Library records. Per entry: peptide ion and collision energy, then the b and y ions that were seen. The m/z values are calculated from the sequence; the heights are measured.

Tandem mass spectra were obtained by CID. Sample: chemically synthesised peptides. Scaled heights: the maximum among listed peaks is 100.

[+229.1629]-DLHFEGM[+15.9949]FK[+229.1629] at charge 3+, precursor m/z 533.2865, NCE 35
188.64|1.0 = y(1)^2
298.17|30.0 = b(3)^2
335.69|5.0 = y(3)^2
345.20|25.0 = b(1)
364.20|2.0 = y(4)^2
371.71|32.0 = b(4)^2
376.28|40.0 = y(1)
428.73|1.0 = y(5)^2
436.23|100.0 = b(5)^2
458.28|10.0 = b(2)
464.74|57.0 = b(6)^2
502.26|31.0 = y(6)^2
523.34|54.0 = y(2)
538.26|7.0 = b(7)^2
570.79|3.0 = y(7)^2
595.34|64.0 = b(3)
611.79|22.0 = b(8)^2
627.33|21.0 = y(8)^2
670.38|7.0 = y(3)
727.40|43.0 = y(4)
742.41|9.0 = b(4)
856.44|12.0 = y(5)
871.45|3.0 = b(5)
928.47|3.0 = b(6)
1003.51|3.0 = y(6)

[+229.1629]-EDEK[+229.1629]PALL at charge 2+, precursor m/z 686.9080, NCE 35
359.21|7.0 = b(1)
413.28|3.0 = y(4)
474.24|44.0 = b(2)
480.77|24.0 = b(4)^2
507.81|1.0 = y(7)^2
529.30|6.0 = b(5)^2
564.82|62.0 = b(6)^2
603.28|18.0 = b(3)
621.36|100.0 = b(7)^2
770.53|16.0 = y(5)
899.58|27.0 = y(6)
960.54|9.0 = b(4)
1014.60|7.0 = y(7)

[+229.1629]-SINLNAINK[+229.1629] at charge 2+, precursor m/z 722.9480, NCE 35
317.20|37.0 = b(1)
376.28|43.0 = y(1)
430.29|38.0 = b(2)
490.32|92.0 = y(2)
544.33|67.0 = b(3)
603.40|60.0 = y(3)
657.41|62.0 = b(4)
674.44|63.0 = y(4)
771.46|68.0 = b(5)
788.48|100.0 = y(5)
842.49|63.0 = b(6)
901.57|40.0 = y(6)
955.58|75.0 = b(7)
1015.61|79.0 = y(7)
1069.62|32.0 = b(8)
1128.69|28.0 = y(8)

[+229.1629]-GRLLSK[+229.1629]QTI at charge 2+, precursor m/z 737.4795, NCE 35
287.19|2.0 = b(1)
443.29|16.0 = b(2)
556.38|5.0 = b(3)
557.38|31.0 = b(6)^2
594.39|7.0 = y(8)^2
621.41|40.0 = b(7)^2
669.46|12.0 = b(4)
671.93|100.0 = b(8)^2
718.47|12.0 = y(4)
756.49|3.0 = b(5)
805.50|19.0 = y(5)
918.58|12.0 = y(6)
1031.67|27.0 = y(7)
1113.75|2.0 = b(6)
1187.77|3.0 = y(8)

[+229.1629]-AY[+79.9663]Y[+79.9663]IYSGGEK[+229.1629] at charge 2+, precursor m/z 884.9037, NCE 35
301.21|21.0 = b(1)
376.28|81.0 = y(1)
505.32|21.0 = y(2)
544.24|18.0 = b(2)
562.34|44.0 = y(3)
613.29|3.0 = y(8)^2
619.36|97.0 = y(4)
706.39|100.0 = y(5)
734.80|6.0 = y(9)^2
787.27|75.0 = b(3)
869.46|93.0 = y(6)
900.35|56.0 = b(4)
982.54|27.0 = y(7)
1063.41|89.0 = b(5)
1150.45|11.0 = b(6)
1207.47|19.0 = b(7)
1225.57|12.0 = y(8)
1264.49|18.0 = b(8)
1393.53|66.0 = b(9)
1468.60|19.0 = y(9)

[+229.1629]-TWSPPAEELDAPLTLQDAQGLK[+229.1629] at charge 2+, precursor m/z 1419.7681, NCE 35
489.36|3.0 = y(2)
517.30|5.0 = b(2)
546.38|14.0 = y(3)
604.33|24.0 = b(3)
674.44|5.0 = y(4)
701.38|1.0 = b(4)
745.48|45.0 = y(5)
856.49|4.0 = y(14)^2
860.50|13.0 = y(6)
869.47|8.0 = b(6)
988.56|12.0 = y(7)
998.51|9.0 = b(7)
1101.65|12.0 = y(8)
1118.11|24.0 = y(19)^2
1127.56|14.0 = b(8)
1202.69|14.0 = y(9)
1240.64|14.0 = b(9)
1254.66|4.0 = y(21)^2
1315.78|3.0 = y(10)
1355.67|100.0 = b(10)
1426.71|6.0 = b(11)
1483.87|77.0 = y(12)
1523.76|1.0 = b(12)
1598.90|12.0 = y(13)
1636.84|7.0 = b(13)
1711.98|8.0 = y(14)
1737.89|4.0 = b(14)
1841.02|8.0 = y(15)
1850.97|3.0 = b(15)
1970.06|3.0 = y(16)
1979.03|1.0 = b(16)

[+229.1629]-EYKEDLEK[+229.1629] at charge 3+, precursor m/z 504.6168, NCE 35
309.70|8.5 = y(3)^2
325.69|2.1 = b(3)^2
359.21|6.4 = b(1)
367.22|3.2 = y(4)^2
376.28|100.0 = y(1)
390.21|9.6 = b(4)^2
447.72|16.0 = b(5)^2
522.28|3.2 = b(2)
568.79|12.8 = b(7)^2
577.32|2.1 = y(7)^2
618.40|27.7 = y(3)
650.37|9.6 = b(3)
733.43|8.5 = y(4)
779.41|3.2 = b(4)
862.47|2.1 = y(5)
894.44|3.2 = b(5)
990.57|1.1 = y(6)

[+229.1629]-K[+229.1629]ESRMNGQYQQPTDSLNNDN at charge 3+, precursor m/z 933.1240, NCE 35
358.74|3.0 = b(2)^2
476.17|2.0 = y(4)
545.83|2.0 = b(5)^2
587.43|3.0 = b(1)
589.26|1.0 = y(5)
602.85|3.0 = b(6)^2
631.36|2.0 = b(7)^2
676.29|4.0 = y(6)
695.39|10.0 = b(8)^2
716.47|5.0 = b(2)
776.92|8.0 = b(9)^2
791.32|3.0 = y(7)
803.50|3.0 = b(3)
840.95|22.0 = b(10)^2
892.36|12.0 = y(8)
904.98|100.0 = b(11)^2
953.50|2.0 = b(12)^2
959.60|2.0 = b(4)
989.42|15.0 = y(9)
1004.03|7.0 = b(13)^2
1061.54|53.0 = b(14)^2
1090.64|1.0 = b(5)
1105.06|5.0 = b(15)^2
1105.97|6.0 = y(19)^2
1117.48|3.0 = y(10)
1161.60|16.0 = b(16)^2
1204.69|1.0 = b(6)
1218.62|11.0 = b(17)^2
1275.64|3.0 = b(18)^2
1333.16|1.0 = b(19)^2
1408.60|1.0 = y(12)

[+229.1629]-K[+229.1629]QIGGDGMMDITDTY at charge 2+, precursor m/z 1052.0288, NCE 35
557.83|4.0 = b(7)^2
587.43|6.0 = b(1)
612.29|2.0 = y(5)
623.35|7.0 = b(8)^2
688.88|5.0 = b(9)^2
715.49|7.0 = b(2)
727.31|2.0 = y(6)
746.39|71.0 = b(10)^2
802.93|18.0 = b(11)^2
828.57|9.0 = b(3)
853.45|10.0 = b(12)^2
858.35|1.0 = y(7)
885.59|5.0 = b(4)
910.97|100.0 = b(13)^2
942.61|3.0 = b(5)
961.49|35.0 = b(14)^2
989.40|2.0 = y(8)
1057.64|17.0 = b(6)
1114.66|2.0 = b(7)
1218.47|1.0 = y(11)
1245.70|4.0 = b(8)
1275.49|2.0 = y(12)
1376.74|3.0 = b(9)
1388.57|1.0 = y(13)
1491.77|5.0 = b(10)
1604.85|3.0 = b(11)